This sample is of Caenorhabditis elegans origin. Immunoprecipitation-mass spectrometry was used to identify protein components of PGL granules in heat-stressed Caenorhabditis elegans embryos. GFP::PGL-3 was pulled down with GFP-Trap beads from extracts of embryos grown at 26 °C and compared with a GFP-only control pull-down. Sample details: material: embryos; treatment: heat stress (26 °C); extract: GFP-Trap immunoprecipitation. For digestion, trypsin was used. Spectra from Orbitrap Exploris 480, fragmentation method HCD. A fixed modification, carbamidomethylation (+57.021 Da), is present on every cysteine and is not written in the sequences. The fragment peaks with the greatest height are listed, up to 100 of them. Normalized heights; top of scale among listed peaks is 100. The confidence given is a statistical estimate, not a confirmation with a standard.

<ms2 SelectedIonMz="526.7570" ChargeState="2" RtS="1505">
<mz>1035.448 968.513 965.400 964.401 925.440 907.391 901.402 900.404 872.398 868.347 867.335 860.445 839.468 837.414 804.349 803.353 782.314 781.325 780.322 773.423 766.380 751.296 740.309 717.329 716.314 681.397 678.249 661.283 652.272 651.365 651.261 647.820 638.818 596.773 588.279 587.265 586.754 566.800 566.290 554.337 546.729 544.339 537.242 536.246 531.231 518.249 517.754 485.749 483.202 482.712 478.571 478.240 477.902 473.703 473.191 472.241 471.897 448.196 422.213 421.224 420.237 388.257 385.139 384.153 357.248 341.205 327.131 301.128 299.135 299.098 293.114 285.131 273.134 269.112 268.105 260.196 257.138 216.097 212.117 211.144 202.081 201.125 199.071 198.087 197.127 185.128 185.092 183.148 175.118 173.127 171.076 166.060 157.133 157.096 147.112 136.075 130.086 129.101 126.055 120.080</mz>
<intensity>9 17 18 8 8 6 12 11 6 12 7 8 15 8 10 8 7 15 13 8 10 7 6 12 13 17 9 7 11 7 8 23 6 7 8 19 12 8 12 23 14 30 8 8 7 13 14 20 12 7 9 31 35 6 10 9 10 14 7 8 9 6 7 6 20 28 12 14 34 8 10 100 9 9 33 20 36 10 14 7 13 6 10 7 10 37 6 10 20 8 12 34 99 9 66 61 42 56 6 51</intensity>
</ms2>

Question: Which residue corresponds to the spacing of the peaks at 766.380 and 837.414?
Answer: Measured gap 71.034 versus residue mass 71.037: a match to alanine (A).

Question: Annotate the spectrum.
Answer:
y1 147.112
y2 260.196
y3 357.248
y6 766.380
y7 837.414
b2 216.097
y1-H2O 129.101
y1-NH3 130.086
y8-CH4SO 860.445
b2-H2O 198.087
b2-NH3 199.071
b4-H2O 384.153
b6-H2O 678.249
prec-H2O 2+ 517.754
immonium F 120.080

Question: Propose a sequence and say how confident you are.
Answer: QSADFM[+15.9949]PIK
Estimated probability: 0.99

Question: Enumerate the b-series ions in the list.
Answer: b2.

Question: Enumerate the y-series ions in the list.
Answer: y1, y2, y3, y6 and y7.

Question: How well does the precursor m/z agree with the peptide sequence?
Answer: The computed m/z is 526.7577; the error is therefore -1.3 ppm.